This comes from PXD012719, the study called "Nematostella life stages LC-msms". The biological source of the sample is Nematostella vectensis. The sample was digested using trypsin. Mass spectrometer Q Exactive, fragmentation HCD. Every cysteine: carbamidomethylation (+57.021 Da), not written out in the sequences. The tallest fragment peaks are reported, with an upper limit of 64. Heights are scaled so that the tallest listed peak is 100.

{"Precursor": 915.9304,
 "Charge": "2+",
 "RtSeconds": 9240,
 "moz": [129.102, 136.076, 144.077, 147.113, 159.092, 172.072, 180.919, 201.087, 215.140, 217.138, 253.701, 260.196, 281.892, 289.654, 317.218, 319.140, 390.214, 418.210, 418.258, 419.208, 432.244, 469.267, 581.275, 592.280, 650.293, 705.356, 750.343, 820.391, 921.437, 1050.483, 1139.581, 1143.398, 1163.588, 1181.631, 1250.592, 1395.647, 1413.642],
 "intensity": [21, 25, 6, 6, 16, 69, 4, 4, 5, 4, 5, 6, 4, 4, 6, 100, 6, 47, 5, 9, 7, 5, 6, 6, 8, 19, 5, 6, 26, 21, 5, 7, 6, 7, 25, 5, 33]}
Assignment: [+43.0058]-QFVYSLETDLCDGLK 90%
Molecular formula: C80H123N19O28S | Matched intensity: 83% | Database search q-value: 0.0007 | From protein: Calponin-homology (CH) domain-containing protein (NEMVEDRAFT_v1g239614, A7RNL3) | Residues the ladder does not order: S5-L6
Assigned peaks:
y1-H2O	129.102
imm Y	136.076
a1	144.077
y1	147.113
b1	172.072
y2	260.196
y3	317.218
b2	319.140
a3	390.214
b3	418.210
y4	432.244
b4	581.275
y5	592.280
b5-H2O	650.293
y6	705.356
y7	820.391
y8	921.437
y9	1050.483
y11	1250.592
y12-H2O	1395.647
y12	1413.642